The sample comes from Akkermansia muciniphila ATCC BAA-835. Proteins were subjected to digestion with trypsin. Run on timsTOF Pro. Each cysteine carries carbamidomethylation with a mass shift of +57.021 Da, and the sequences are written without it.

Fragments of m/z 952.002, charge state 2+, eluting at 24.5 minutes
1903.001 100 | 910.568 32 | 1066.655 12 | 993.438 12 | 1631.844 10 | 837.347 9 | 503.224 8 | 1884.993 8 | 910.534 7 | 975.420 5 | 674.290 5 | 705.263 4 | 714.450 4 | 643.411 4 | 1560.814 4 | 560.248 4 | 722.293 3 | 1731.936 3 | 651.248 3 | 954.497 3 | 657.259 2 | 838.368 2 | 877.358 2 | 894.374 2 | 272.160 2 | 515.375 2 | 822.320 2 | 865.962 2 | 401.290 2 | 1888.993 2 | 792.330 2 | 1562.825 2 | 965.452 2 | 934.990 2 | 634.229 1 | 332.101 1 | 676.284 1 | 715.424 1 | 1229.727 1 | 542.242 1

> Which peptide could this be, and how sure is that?
TAVACGNYGVPVAEILLR
Confidence: high
Other candidates: none found

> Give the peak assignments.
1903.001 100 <p> | 910.568 32 <y8> | 1066.655 12 <y10> | 993.438 12 <b10> | 1631.844 10 <y15> | 837.347 9 <b8> | 503.224 8 <b5> | 1884.993 8 <?> | 910.534 7 <?> | 975.420 5 <b10-H2O> | 674.290 5 <b7> | 705.263 4 <?> | 714.450 4 <y6> | 643.411 4 <y5> | 1560.814 4 <y14> | 560.248 4 <b6> | 722.293 3 <?> | 1731.936 3 <?> | 651.248 3 <?> | 954.497 3 <?> | 657.259 2 <b7-NH3> | 838.368 2 <?> | 877.358 2 <b9-NH3> | 894.374 2 <b9> | 272.160 2 <b3> | 515.375 2 <?> | 822.320 2 <?> | 865.962 2 <y16^2+> | 401.290 2 <y3> | 1888.993 2 <?> | 792.330 2 <?> | 1562.825 2 <?> | 965.452 2 <a10> | 934.990 2 <?> | 634.229 1 <?> | 332.101 1 <internal CGN> | 676.284 1 <?> | 715.424 1 <?> | 1229.727 1 <y11> | 542.242 1 <b6-H2O>

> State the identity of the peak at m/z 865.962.
That peak, m/z 865.962, is y16^2+: the last 16 residues (VACGNYGVPVAEILLR), charge 2+.

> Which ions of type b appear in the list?
b3, b5, b6, b7, b8, b9 and b10.

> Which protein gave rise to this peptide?
UDP-N-acetylmuramoylalanine--D-glutamate ligase (murD, B2UPV8), residues 130 to 147.

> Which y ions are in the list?
y3, y5, y6, y8, y10, y11, y14, y15 and y16.